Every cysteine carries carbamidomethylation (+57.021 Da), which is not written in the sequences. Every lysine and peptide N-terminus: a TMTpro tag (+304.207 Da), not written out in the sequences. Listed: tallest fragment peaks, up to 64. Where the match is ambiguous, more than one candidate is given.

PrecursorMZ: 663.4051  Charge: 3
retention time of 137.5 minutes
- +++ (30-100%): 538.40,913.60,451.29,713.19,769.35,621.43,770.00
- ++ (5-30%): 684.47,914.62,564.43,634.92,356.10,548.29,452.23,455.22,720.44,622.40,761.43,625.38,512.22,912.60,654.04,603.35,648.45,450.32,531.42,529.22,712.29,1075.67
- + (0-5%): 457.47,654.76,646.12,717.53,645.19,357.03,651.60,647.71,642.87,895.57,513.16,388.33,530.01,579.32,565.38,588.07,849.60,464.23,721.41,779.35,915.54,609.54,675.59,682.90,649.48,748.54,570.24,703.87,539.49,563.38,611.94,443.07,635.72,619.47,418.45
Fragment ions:
418.45	b1
451.29	y1
452.23	y1 iso1
531.42	b2
538.40	y7^2
564.43	y2
565.38	y2 iso1
621.43	y3
622.40	y3 iso1
634.92	b9^2
684.47	b10^2
713.19	b11^2
717.53	b4
720.44	y4
721.41	y4 iso1
769.35	b12^2
849.60	y5
895.57	b6-H2O
913.60	b6
914.62	b6 iso1
1075.67	y7
Suggested sequence: LLEGPVPEEVGLK
Certainty: near certain
Alternatives: none close
Modified residues: only the fixed ones; Elemental formula: C79[13C]14H156N16[15N]4O26; Mass error: +4.2 ppm; Intensity explained: 69%; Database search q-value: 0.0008; Protein: Protein AHNAK2 (AHNAK2, Q8IVF2); Residues: 2221-2233; Residues whose order the peaks leave open: E3-G4, P5-V6, P7-E8

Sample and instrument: Organism: Homo sapiens. Recorded for this sample: strain: HEK293A; material: cells; extract: streptavidin pulldown of biotinylated proteins; multiplexed conditions: Galphaq(Q209L)-TurboID, Galphaq(wild type)-TurboID, TurboID-CaaX control. Proteins were subjected to digestion with trypsin. MS instrument: Orbitrap Fusion | fragmentation: CID. Fragments were measured at unit resolution, so match them within 0.5 m/z.